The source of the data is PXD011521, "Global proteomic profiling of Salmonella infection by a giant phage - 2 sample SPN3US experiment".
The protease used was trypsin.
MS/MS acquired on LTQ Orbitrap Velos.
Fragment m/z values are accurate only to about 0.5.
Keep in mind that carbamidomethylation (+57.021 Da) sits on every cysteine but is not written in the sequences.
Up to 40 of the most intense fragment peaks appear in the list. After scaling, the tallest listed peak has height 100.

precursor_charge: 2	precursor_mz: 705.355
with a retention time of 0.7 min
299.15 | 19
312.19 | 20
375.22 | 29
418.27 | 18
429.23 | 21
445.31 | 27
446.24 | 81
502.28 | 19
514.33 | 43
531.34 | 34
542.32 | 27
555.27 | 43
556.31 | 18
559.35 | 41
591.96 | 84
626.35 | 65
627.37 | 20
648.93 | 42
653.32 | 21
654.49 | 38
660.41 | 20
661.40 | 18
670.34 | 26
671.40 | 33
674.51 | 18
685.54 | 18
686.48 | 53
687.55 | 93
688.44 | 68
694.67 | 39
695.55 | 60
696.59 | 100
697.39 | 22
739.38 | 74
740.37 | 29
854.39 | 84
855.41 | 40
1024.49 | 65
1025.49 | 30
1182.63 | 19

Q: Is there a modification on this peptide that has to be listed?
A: None.

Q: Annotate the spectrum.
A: 312.19 -> y2, 555.27 -> y4, 626.35 -> y5, 739.38 -> y6, 854.39 -> y7, 1024.49 -> y9, 1182.63 -> y11, 591.96 -> y11^2, 648.93 -> y12^2, 556.31 -> b6, 671.40 -> b7, 653.32 -> b7-18, 696.59 -> p-18^2, 627.37 -> y5 M+1, 740.37 -> y6 M+1, 1025.49 -> y9 M+1

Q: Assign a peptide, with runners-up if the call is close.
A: INSAGLDLANEHR
Reliability: almost certain, 99%

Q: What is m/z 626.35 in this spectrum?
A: m/z 626.35 is identified as y5, representing the last 5 residues (ANEHR), charge 1+.

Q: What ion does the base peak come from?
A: Identity of m/z 696.59: p-18^2 - the whole peptide after loss of water.

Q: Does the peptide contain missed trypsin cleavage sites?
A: Count: 0.